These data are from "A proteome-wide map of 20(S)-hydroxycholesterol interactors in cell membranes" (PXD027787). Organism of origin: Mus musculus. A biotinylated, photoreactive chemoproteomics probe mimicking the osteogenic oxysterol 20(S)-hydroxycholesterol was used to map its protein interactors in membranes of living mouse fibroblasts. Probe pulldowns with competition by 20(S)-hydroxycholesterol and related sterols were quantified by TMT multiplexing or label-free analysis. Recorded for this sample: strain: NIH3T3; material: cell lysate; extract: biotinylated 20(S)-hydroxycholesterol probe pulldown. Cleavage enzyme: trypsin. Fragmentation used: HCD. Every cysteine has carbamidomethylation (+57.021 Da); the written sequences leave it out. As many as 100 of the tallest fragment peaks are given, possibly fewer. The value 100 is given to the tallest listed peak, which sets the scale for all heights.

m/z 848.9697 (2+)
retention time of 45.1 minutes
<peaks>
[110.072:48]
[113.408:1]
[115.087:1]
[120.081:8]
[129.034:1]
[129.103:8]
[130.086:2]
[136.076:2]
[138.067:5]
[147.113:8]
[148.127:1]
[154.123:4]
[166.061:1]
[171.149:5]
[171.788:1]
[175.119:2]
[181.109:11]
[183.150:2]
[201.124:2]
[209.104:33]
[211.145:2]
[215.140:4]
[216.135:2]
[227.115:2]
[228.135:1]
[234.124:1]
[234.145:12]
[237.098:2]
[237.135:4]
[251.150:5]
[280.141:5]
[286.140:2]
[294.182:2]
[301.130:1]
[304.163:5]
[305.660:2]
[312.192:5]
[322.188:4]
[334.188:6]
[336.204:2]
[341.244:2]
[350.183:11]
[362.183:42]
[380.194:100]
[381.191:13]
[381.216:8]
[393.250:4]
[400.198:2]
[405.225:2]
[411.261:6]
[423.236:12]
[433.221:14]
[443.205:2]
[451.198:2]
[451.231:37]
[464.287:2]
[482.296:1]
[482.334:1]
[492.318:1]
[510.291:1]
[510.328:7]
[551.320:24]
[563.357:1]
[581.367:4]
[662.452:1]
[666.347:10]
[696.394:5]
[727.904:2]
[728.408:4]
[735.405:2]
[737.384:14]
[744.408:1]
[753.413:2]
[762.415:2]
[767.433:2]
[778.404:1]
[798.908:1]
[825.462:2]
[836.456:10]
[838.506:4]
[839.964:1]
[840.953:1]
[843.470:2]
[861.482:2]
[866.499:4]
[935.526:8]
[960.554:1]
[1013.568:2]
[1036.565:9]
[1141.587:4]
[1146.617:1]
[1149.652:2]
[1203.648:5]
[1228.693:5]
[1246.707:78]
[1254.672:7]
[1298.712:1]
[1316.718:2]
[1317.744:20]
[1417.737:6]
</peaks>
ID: ELHAPLTVVADGLFSK
Probability: 0.99
Modified residues: none
Chemical formula: C78H125N19O23
Monoisotopic mass: 1695.9196 Da
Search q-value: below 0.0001
Source protein: Squalene monooxygenase (Sqle, P52019)
Location: 273-288
Taxon: Mus musculus
Observed mass: 1695.925 Da
Order taken from the database: E1-L2
Fragment assignments: 110.072 [imm. H], 120.081 [imm. F], 129.103 [y1-H2O], 130.086 [y1-NH3], 147.113 [y1], 181.109 [int. HA-CO], 183.150 [int. PL-CO], 201.124 [int. TV], 209.104 [int. HA], 211.145 [int. PL], 215.140 [a2], 216.135 [y2-H2O], 234.145 [y2], 251.150 [int. LH], 286.140 [int. VAD], 294.182 [int. PLT-H2O], 312.192 [int. PLT], 322.188 [int. LHA], 362.183 [b3-H2O], 380.194 [b3], 381.216 [y3], 411.261 [int. PLTV], 423.236 [a4], 433.221 [b4-H2O], 451.231 [b4], 510.328 [int. PLTVV], 551.320 [y5], 581.367 [int. PLTVVA], 666.347 [y6], 727.904 [y14^2], 737.384 [y7], 744.408 [b7-H2O], 762.415 [b7], 836.456 [y8], 839.964 [prec-H2O^2], 843.470 [b8-H2O], 861.482 [b8], 935.526 [y9], 960.554 [b9], 1036.565 [y10], 1146.617 [b11], 1149.652 [y11], 1203.648 [b12], 1228.693 [y12-H2O], 1246.707 [y12], 1298.712 [b13-H2O], 1316.718 [b13], 1317.744 [y13]